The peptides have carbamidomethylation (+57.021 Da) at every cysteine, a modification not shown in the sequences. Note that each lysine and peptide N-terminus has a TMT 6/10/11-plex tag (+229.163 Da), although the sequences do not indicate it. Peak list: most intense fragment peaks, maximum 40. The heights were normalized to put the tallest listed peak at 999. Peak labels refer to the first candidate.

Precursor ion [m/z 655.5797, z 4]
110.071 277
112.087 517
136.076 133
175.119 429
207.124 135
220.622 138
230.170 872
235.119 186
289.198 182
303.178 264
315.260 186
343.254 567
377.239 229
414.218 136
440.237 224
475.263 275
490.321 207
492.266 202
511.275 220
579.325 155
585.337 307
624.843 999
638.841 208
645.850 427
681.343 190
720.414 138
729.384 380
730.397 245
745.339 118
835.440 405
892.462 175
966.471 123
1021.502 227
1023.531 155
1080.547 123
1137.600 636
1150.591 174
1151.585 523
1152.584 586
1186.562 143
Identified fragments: [(110.071, "H immonium"), (112.087, "R-NH3 immonium"), (175.119, "y1"), (220.622, "y4++"), (230.170, "tag ion"), (303.178, "y3"), (315.260, "a1"), (343.254, "b1"), (440.237, "y4"), (511.275, "y5"), (681.343, "y7-CH4SO"), (729.384, "b4"), (730.397, "b4 isotope"), (745.339, "y7"), (1023.531, "y11-CH4SO")]
Proposed sequence: IPCEINDNPHLAGTLSM[+15.9949]AHAGR, probability 0.90
Modified residues: oxidation on M17; Formula: C107[13C]4H180N33[15N]O35S2; Precursor mass error: +0.0 ppm; Intensity explained: 40%; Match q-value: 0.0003; Protein's organism: Synechococcus elongatus; Order not shown by the fragments: P2-E4, I5-L15, S16-M17, A20-G21

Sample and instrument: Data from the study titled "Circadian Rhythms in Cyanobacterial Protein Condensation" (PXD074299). The sample derives from Synechococcus elongatus PCC 7942 = FACHB-805. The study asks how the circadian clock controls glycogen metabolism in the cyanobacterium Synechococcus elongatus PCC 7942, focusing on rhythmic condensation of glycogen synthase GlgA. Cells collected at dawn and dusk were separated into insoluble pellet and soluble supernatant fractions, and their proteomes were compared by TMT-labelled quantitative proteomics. The sample: strain: PCC 7942; time: dawn; extract: insoluble pellet fraction. The sample was digested using trypsin. Data were collected with HCD fragmentation on Orbitrap Fusion Lumos.